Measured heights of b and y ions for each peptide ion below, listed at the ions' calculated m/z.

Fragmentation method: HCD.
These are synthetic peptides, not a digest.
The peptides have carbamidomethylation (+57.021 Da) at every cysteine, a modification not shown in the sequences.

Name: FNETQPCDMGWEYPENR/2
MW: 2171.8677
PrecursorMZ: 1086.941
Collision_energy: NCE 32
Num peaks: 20
175.12 4 y1
262.12 23 b2
289.16 10 y2
391.16 13 b3
418.20 2 y3
492.21 6 b4
515.26 42 y4
620.27 4 b5
678.32 23 y5
777.31 8 y12^2
807.36 12 y6
993.44 6 y7
1050.46 20 y8
1181.50 20 y9
1296.53 8 y10
1456.56 6 y11
1495.56 1 b12
1553.61 100 y12
1681.67 3 y13
1782.72 4 y14

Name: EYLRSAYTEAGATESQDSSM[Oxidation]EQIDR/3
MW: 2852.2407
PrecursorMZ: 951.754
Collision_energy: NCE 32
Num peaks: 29
175.12 99 y1
290.15 85 y2
293.11 16 b2
403.23 60 y3
531.29 53 y4
557.26 43 b9^2
562.30 16 b4
592.78 13 b10^2
621.29 21 b11^2
660.33 50 y5
720.37 38 b6
807.37 17 y6
883.43 59 b7
894.40 40 y7
981.43 86 y8
984.48 46 b8
1096.46 90 y9
1097.47 58 b20^2
1113.52 86 b9
1184.56 58 b10
1224.52 33 y10
1224.53 33 y22^2
1241.58 47 b11
1311.55 55 y11
1312.62 100 b12
1413.66 17 b13
1440.59 15 y12
1541.64 15 y13
1542.71 35 b14

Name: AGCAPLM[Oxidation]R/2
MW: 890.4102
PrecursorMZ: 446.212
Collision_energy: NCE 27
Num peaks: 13
129.07 5 b2
175.12 5 y1
266.65 10 y4^2
289.10 33 b3
322.15 1 y2
360.13 8 b4
382.18 14 y6^2
410.69 3 y7^2
435.24 1 y3
532.29 100 y4
603.33 24 y5
763.36 5 y6
820.38 1 y7

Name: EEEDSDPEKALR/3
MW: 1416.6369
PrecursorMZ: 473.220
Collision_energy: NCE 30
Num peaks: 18
175.12 6 y1
244.17 2 y4^2
259.09 4 b2
288.20 4 y2
308.69 1 y5^2
357.22 100 y6^2
359.24 13 y3
414.73 10 y7^2
458.25 33 y8^2
487.34 16 y4
515.76 45 y9^2
580.28 31 y10^2
616.38 10 y5
644.80 3 y11^2
713.43 33 y6
828.46 3 y7
915.49 2 y8
1030.52 1 y9

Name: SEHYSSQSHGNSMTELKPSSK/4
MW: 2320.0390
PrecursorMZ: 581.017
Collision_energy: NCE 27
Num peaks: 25
147.11 22 y1
217.08 29 b2
234.14 9 y2
330.21 21 y6^2
354.14 23 b3
418.23 100 y4
445.25 13 y8^2
472.57 13 y13^3
517.20 13 b4
522.21 13 b9^2
546.32 24 y5
573.28 23 y16^3
602.29 17 y17^3
607.74 16 b11^2
639.82 29 y12^2
651.26 68 b12^2
656.64 35 y18^3
659.41 22 y6
702.33 39 y19^3
716.78 13 b13^2
767.30 14 b14^2
788.45 10 y7
831.83 39 b15^2
888.37 9 b16^2
889.50 15 y8

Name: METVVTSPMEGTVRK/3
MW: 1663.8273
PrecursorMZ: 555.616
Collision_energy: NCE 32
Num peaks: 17
147.11 37 y1
261.09 67 b2
362.14 9 b3
459.25 99 y8^2
502.76 35 y9^2
553.29 31 y10^2
560.35 40 y5
602.82 41 y11^2
652.36 10 y12^2
689.39 36 y6
702.88 45 y13^2
767.40 11 y14^2
820.43 20 y7
917.49 100 y8
1004.52 39 y9
1105.57 52 y10
1204.64 23 y11

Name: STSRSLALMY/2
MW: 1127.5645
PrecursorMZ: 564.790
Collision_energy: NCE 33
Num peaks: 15
182.08 40 y1
189.09 1 b2
313.12 20 y2
316.67 1 b6^2
352.19 2 b7^2
408.73 2 b8^2
426.21 1 y3
432.22 3 b4
519.25 2 b5
632.34 5 b6
703.37 46 b7
816.46 100 b8
853.46 1 y7
940.49 3 y8
947.50 30 b9

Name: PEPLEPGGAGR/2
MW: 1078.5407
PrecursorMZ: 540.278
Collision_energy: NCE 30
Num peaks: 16
175.12 7 y1
227.10 45 b2
257.64 2 y6^2
303.18 2 y3
324.16 3 b3
360.20 1 y4
427.23 100 y9^2
437.24 4 b4
491.75 3 y10^2
514.27 82 y6
566.28 8 b5
643.32 27 y7
663.33 4 b6
756.40 8 y8
853.45 82 y9
982.50 5 y10

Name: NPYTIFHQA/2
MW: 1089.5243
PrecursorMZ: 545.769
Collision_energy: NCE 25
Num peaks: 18
212.10 23 b2
218.11 19 y2
308.17 3 y5^2
355.17 25 y3
375.17 38 b3
437.22 4 b7^2
440.22 16 y7^2
476.21 12 b4
488.75 100 y8^2
501.25 17 b8^2
502.24 78 y4
589.30 4 b5
615.32 53 y5
716.37 100 y6
736.37 5 b6
873.43 12 b7
879.44 54 y7
976.49 15 y8

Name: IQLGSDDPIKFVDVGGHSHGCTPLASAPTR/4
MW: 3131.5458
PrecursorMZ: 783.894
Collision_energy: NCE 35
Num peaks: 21
175.12 82 y1
242.15 100 b2
373.22 21 y3
444.26 19 y4
531.29 27 y5
602.33 24 y6
634.31 17 y12^2
677.83 14 y13^2
715.41 14 y7
803.38 29 y16^2
812.46 75 y8
852.92 34 y17^2
910.43 16 y18^2
964.48 16 y28^3
1033.50 36 y20^2
1073.54 20 y10
1097.54 24 y21^2
1130.56 69 y11
1202.61 19 y23^2
1267.62 32 y12
1354.65 27 y13

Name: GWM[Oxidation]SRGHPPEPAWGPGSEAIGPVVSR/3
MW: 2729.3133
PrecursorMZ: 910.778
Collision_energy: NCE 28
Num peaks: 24
175.12 10 y1
557.34 11 y5
576.26 28 b10^2
584.82 16 y12^2
613.33 9 y13^2
614.36 31 y6
660.30 24 b12^2
727.45 13 y7
753.34 22 b13^2
781.85 25 b14^2
790.41 36 y16^2
798.48 15 y8
828.36 86 b7
902.40 19 b17^2
951.99 100 y19^2
1058.99 13 b20^2
1071.58 8 y11
1087.50 12 b21^2
1151.51 20 b10
1168.63 39 y12
1225.65 63 y13
1319.59 8 b12
1411.73 15 y14
1579.82 11 y16

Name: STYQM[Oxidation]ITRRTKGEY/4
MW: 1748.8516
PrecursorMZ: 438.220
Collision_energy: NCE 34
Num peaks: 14
182.08 100 y1
189.09 43 b2
377.20 2 y6^2
424.22 8 y10^3
461.58 17 b11^3
466.91 26 y11^3
505.77 8 y8^2
521.26 54 y12^3
554.95 4 y13^3
562.31 16 y9^2
635.83 50 y10^2
691.86 25 b11^2
699.86 82 y11^2
781.39 12 y12^2